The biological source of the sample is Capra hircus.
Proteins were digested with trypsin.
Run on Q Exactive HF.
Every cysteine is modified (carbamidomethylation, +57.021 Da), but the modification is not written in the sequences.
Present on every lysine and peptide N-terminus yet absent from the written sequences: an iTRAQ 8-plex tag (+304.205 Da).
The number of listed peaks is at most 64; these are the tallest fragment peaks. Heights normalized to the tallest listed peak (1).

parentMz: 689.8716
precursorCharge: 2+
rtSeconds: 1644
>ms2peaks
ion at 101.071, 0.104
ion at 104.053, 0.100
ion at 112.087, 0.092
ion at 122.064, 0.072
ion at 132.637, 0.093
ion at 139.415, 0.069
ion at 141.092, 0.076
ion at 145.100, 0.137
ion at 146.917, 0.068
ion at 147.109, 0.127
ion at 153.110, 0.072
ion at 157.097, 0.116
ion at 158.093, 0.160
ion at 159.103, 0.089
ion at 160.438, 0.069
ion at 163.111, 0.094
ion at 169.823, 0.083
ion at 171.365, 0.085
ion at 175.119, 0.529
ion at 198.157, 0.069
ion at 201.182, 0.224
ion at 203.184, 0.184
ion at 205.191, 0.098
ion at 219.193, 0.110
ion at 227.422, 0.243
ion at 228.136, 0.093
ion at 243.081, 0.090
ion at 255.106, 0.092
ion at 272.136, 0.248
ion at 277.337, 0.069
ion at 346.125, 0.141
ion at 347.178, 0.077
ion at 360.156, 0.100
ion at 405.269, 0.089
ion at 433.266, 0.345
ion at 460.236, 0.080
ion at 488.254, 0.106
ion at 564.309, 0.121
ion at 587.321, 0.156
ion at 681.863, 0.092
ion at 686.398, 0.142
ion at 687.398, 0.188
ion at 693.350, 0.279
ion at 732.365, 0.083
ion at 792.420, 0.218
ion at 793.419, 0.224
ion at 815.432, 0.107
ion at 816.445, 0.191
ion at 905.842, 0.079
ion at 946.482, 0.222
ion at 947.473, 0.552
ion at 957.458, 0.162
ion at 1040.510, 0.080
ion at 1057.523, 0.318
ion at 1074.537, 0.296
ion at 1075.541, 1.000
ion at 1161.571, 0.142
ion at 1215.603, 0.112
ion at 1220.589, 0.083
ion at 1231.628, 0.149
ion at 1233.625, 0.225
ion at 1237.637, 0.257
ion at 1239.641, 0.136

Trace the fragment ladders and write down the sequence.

The precursor appears at m/z 689.8716 with charge 2+; its neutral mass is 1377.729 Da.

The y series goes from the C-terminus, and its starting value is water plus a proton (19.018):
y1 175.119: +156.101 = R
y 488.254: +313.135 = a stretch of undetermined residues
y 587.321: +99.067 = V
y 686.398: +99.077 = V
y 815.432: +129.034 = E
y 946.482: +131.050 = M
From the final y ion to the full peptide (MH+): 432.25 = Q with the terminal +304.21

b ions read from the N-terminal end; the starting point is a proton (1.007):
b1 433.266: +432.259 = Q with the terminal +304.21
b2 564.309: +131.043 = M
b3 693.350: +129.041 = E
b4 792.420: +99.070 = V

These singly charged ions give only part of the sequence: QMEVV[313.135 Da]R.

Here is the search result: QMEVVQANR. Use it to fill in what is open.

- QAN: calculated 313.139, observed 313.135
Total: 1377.734 Da calculated, 1377.729 Da from the precursor.

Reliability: high, 99%
Peak assignments:
175.119	y1
488.254	y4
587.321	y5
686.398	y6
815.432	y7
946.482	y8
433.266	b1
564.309	b2
693.350	b3
792.420	b4
158.093	y1-NH3
272.136	y2-NH3
405.269	a1
360.156	int. MEV
101.071	Q immonium
104.053	M immonium
112.087	R-NH3 immonium
793.419	b4 isotope